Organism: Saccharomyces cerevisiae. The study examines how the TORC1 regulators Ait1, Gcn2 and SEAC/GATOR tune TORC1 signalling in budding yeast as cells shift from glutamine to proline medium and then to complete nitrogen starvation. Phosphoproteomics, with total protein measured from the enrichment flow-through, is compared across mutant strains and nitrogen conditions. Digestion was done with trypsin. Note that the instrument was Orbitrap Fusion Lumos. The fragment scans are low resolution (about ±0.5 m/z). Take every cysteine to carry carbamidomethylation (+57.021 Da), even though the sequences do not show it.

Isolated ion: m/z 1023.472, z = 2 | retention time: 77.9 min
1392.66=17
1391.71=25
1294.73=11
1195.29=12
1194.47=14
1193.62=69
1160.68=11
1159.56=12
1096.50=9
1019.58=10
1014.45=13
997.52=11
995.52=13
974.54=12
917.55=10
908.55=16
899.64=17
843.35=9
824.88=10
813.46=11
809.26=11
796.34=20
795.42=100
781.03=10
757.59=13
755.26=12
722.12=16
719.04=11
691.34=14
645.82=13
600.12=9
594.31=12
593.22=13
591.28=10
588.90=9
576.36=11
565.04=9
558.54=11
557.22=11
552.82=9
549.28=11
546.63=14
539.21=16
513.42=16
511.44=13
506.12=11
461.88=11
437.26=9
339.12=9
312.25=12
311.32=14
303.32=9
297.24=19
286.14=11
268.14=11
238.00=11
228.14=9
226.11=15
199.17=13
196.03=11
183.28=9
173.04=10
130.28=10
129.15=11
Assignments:
* 199.17 = b2-H3PO4
* 286.14 = y2-NH3
* 303.32 = y2
* 557.22 = b6-H3PO4
* 795.42 = y6
* 796.34 = y6 iso1
* 908.55 = y7
* 974.54 = precursor-H3PO4^2+
* 995.52 = y8
* 1014.45 = precursor-H2O^2+
* 1096.50 = y9
* 1193.62 = y10
* 1194.47 = y10 iso1
* 1294.73 = y11
* 1391.71 = y12
* 1392.66 = y12 iso1
Suggested sequence: ES[Phospho]ISGTPTPTSIPHEEQR
Match probability: 50%
Not ruled out: ESISGT[Phospho]PTPTSIPHEEQR (30%); ESIS[Phospho]GTPTPTSIPHEEQR (15%)
These differ only in where the modification sits.